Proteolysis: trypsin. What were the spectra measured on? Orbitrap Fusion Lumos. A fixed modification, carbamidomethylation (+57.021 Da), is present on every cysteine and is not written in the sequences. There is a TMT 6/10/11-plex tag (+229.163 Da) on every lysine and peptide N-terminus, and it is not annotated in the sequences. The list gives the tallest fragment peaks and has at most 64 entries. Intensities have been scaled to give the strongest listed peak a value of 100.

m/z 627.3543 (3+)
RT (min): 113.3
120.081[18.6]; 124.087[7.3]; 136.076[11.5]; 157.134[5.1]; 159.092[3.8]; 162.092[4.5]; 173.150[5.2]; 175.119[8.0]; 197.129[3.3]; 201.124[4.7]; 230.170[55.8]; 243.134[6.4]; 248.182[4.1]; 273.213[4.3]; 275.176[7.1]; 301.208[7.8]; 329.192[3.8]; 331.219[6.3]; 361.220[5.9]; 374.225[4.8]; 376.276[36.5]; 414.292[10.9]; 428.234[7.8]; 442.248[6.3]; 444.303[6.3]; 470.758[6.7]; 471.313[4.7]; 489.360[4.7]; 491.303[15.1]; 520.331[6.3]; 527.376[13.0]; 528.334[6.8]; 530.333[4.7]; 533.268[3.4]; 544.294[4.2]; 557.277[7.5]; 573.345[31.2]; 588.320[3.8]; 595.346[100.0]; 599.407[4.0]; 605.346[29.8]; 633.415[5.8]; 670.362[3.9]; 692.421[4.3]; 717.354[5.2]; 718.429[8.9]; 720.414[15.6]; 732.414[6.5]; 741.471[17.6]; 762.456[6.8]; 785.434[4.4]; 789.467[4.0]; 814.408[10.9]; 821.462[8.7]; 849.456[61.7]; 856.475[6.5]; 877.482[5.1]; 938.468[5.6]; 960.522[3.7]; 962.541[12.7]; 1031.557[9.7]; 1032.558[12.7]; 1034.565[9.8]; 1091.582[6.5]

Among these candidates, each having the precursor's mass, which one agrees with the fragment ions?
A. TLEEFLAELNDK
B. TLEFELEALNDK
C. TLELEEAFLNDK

Result: B, TLEFELEALNDK. b and y ion matches: 9 for A, 12 for B and 7 for C.

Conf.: secure
Assigned peaks:
* 376.276 = y1 +K
* 491.303 = y2 +D
* 605.346 = y3 +N
* 718.429 = y4 +L
* 789.467 = y5 +A
* 331.219 = b1 +T
* 444.303 = b2 +L
* 573.345 = b3 +E
* 720.414 = b4 +F
* 849.456 = b5 +E
* 962.541 = b6 +L
* 1091.582 = b7 +E
* 588.320 = y3-NH3
* 692.421 = a4
* 821.462 = a5
* 120.081 = imm(F)
* 230.170 = tag ion